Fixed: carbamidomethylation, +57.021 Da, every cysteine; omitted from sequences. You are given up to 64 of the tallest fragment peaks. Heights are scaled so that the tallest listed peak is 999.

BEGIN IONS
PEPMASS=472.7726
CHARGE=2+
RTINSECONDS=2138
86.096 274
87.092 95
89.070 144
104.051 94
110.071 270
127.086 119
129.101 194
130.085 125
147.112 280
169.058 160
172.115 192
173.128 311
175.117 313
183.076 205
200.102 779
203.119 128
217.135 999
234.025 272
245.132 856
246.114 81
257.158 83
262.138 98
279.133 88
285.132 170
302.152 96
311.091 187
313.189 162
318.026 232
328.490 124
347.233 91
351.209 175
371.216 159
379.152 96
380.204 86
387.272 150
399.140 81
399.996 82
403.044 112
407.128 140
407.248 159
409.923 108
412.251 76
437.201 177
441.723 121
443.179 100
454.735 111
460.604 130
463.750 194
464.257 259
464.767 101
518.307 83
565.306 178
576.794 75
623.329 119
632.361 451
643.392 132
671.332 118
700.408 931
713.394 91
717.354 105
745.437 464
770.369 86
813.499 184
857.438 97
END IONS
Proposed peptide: MIGQQIVR
P(correct): 75%
Not ruled out: AQISALVDK (prob. 5%)
Different peptides fit this precursor.
Peak assignments for the leading candidate:
a2+	217.135
y6+	700.408
b2+	245.132
y1+	175.117
immonium L/I	86.096
parent-NH3++	464.257
y7+	813.499
y7++	407.248
y3+	387.272
y5+	643.392
b3+	302.152
immonium M	104.051
y2-NH3+	257.158

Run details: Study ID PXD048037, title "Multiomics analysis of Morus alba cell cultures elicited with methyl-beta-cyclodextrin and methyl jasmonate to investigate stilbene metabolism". Source species: Morus alba. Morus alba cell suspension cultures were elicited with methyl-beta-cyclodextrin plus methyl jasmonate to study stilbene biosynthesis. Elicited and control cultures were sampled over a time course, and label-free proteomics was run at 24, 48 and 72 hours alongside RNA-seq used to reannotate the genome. Sample details: material: suspension culture cells; extract: total protein, phenol extraction, tryptic digest; time: 24 h. The proteins had been digested by trypsin. The instrument was 6550 iFunnel Q-TOF LC/MS, and the fragmentation method was CID.